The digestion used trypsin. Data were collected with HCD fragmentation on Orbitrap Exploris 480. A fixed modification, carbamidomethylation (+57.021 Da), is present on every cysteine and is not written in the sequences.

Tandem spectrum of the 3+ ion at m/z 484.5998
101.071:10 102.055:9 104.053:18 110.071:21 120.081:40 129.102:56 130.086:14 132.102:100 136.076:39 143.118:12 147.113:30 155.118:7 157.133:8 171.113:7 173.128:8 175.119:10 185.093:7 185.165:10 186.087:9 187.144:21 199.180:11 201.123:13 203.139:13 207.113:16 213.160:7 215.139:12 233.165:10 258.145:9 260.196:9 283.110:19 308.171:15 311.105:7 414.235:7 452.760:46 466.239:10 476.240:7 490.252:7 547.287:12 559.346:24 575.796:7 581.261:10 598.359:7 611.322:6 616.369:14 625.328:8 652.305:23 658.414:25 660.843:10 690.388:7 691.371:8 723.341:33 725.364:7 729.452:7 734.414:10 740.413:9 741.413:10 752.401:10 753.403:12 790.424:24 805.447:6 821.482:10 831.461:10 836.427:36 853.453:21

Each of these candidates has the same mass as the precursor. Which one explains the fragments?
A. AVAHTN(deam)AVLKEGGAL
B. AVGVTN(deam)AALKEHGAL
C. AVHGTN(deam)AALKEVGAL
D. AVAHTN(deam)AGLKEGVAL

C, i.e. AVHGTN(deam)AALKEVGAL.

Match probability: 98%
Annotation:
  102.055 immonium E
  110.071 immonium H
  132.102 y1
  143.118 a2
  171.113 b2
  203.139 y2
  308.171 b3
  414.235 internal-KEVG
  466.239 b5
  547.287 b11++
  581.261 b6
  598.359 y6-H2O
  616.369 y6
  625.328 b13++
  652.305 b7
  660.843 b14++
  723.341 b8
  729.452 y7
  836.427 b9